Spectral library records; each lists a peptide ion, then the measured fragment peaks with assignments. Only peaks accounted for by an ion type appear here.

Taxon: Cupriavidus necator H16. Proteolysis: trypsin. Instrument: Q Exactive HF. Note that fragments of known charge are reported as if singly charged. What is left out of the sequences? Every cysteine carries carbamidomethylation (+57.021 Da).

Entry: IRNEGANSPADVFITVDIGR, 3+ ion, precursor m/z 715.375
peak 120.081 91 immonium F
peak 141.102 12 internal PA-CO
peak 157.096 6 internal SP-CO
peak 158.091 7 y1-NH3
peak 169.098 13 internal PA
peak 173.128 6 internal TV-CO
peak 175.119 27 y1
peak 185.091 4 internal SP
peak 187.144 4 internal IT-CO
peak 201.122 9 internal TV
peak 215.115 9 y2-NH3
peak 215.139 10 internal IT
peak 232.140 9 y2
peak 233.165 12 internal FI-CO
peak 244.091 6 internal NE
peak 253.164 5 b2-NH3
peak 261.159 5 internal FI
peak 270.192 5 b2
peak 284.124 79 internal PAD
peak 316.151 7 internal TVD
peak 345.225 83 y3
peak 371.156 13 internal SPAD
peak 460.252 17 y4
peak 513.273 5 b4
peak 559.322 24 y5
peak 641.335 10 b6
peak 660.369 100 y6
peak 755.377 13 b7
peak 773.451 62 y7
peak 814.416 9 a8
peak 824.393 8 b8-H2O
peak 842.412 34 b8
peak 920.521 70 y8
peak 1019.576 12 y9
peak 1125.527 59 b11
peak 1134.613 7 y10
peak 1224.591 12 b12
peak 1302.697 5 y12
peak 1371.670 5 b13
Probability correct: 0.99

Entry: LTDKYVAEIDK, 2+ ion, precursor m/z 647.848
peak 102.055 4 immonium E
peak 129.102 100 y1-H2O
peak 130.087 24 y1-NH3
peak 136.076 6 immonium Y
peak 147.113 37 y1
peak 171.113 4 internal VA
peak 187.144 19 a2
peak 197.129 7 b2-H2O
peak 201.087 7 internal AE
peak 215.140 11 b2
peak 229.119 2 internal ID
peak 244.130 23 y2-H2O
peak 262.139 37 y2
peak 300.156 4 internal VAE
peak 312.156 6 b3-H2O
peak 327.167 3 internal TDK-H2O
peak 334.177 3 internal YVA
peak 345.179 4 internal TDK
peak 375.223 11 y3
peak 458.261 3 b4
peak 463.220 5 internal YVAE
peak 504.267 5 y4
peak 508.238 3 internal TDKY
peak 575.302 16 y5
peak 603.309 3 b5-H2O
peak 621.327 3 b5
peak 674.374 14 y6
peak 720.388 3 b6
peak 819.423 2 y7-H2O
peak 837.438 20 y7
peak 920.460 3 b8
peak 965.518 2 y8
peak 1080.558 6 y9
Probability correct: 0.99

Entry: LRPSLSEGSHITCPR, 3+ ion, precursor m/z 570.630
peak 102.056 5 immonium E
peak 110.072 100 immonium H
peak 112.087 3 immonium R-NH3
peak 133.043 26 immonium C(cam)
peak 158.093 3 y1-NH3
peak 175.119 22 y1
peak 223.156 6 internal HI-CO
peak 225.100 3 internal SH
peak 251.151 4 internal HI
peak 253.165 22 b2-NH3
peak 255.145 9 y2-NH3
peak 270.193 8 b2
peak 272.172 5 y2
peak 432.201 5 y3
peak 533.250 40 y4
peak 567.364 3 b5
peak 646.335 27 y5
peak 783.427 7 b7
peak 899.489 4 a9
peak 909.468 4 b9-H2O
peak 927.482 17 b9
Probability correct: 0.99